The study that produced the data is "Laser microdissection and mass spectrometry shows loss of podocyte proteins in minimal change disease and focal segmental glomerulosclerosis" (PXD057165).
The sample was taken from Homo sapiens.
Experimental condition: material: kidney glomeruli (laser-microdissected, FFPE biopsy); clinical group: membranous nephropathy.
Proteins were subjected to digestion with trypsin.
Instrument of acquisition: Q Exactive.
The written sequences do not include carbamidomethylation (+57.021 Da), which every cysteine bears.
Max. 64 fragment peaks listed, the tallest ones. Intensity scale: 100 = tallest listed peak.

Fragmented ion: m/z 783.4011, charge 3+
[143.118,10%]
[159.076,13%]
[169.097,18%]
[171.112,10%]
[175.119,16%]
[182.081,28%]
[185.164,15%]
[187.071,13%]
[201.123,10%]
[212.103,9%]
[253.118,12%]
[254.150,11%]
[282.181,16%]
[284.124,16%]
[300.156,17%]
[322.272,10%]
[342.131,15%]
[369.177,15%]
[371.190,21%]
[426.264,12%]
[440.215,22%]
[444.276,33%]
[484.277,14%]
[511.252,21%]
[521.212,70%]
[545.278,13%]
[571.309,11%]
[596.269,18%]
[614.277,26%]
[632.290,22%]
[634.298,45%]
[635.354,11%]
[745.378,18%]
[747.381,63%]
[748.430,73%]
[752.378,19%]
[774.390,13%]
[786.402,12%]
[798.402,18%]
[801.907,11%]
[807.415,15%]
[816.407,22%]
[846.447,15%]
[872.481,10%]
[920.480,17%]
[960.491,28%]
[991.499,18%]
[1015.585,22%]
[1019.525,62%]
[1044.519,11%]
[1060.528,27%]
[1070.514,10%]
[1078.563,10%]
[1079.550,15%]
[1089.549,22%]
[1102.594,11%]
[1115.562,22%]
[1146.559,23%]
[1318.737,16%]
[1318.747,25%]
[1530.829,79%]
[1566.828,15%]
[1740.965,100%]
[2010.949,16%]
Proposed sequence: VDGHLLLPEDLGENVLLGCER - 99%
Modified residues: only the fixed ones
Formula: C101H166N28O34S
Mass error: -1.2 ppm
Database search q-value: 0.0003
Source protein: Protein crumbs homolog 2 (CRB2, Q5IJ48)
Residues whose order the peaks leave open: V1-L6, P8-D10, G12-E13, G18-E20
Peak labels:
  175.12 y1
  521.21 y4
  634.30 y5
  747.38 y6
  846.45 y7
  960.49 y8
  1146.56 y10
  635.35 b6
  748.43 b7
  1089.55 b10
  545.28 b10^2
  300.16 LGE internal
  342.13 PED internal